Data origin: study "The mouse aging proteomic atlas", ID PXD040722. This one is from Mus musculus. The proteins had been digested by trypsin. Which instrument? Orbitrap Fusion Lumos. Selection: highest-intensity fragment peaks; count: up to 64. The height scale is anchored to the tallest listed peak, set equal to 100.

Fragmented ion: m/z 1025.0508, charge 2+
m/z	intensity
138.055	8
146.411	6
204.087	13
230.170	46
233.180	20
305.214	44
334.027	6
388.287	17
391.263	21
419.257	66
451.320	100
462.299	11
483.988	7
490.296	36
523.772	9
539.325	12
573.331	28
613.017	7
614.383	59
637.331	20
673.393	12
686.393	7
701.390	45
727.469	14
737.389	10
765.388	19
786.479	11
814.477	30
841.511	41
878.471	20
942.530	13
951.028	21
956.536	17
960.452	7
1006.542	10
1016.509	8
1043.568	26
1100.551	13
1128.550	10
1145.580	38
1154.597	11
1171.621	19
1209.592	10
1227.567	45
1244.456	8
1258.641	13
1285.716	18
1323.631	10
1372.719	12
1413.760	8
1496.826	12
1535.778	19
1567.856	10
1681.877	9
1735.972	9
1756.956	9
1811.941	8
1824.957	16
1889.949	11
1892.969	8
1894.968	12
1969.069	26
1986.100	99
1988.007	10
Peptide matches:
#1 [+304.2071]-NAM[+15.9949]QIQSDNLYK[+304.2071] 0.99
Modified residues: a TMTpro tag on the N-terminus, oxidation on M3 and a TMTpro tag on K12
Elemental formula: C76[13C]14H147N19[15N]4O28S
Theoretical neutral mass: 2048.0858 Da
Precursor mass error: +0.6 ppm
Intensity explained: 50%
Bond coverage: 11 of 11
Taxon: Mus musculus
Observed mass: 2048.087 Da
Fragment assignments: 305.214 whole tag, 391.263 a1, 419.257 b1, 451.320 y1, 462.299 a2, 490.296 b2, 573.331 b3-CH4SO, 614.383 y2, 637.331 b3, 701.390 b4-CH4SO, 727.469 y3, 737.389 a4, 765.388 b4, 814.477 b5-CH4SO, 841.511 y4, 878.471 b5, 942.530 b6-CH4SO, 956.536 y5, 1043.568 y6, 1154.597 y7-NH3, 1171.621 y7, 1258.641 b9-CH4SO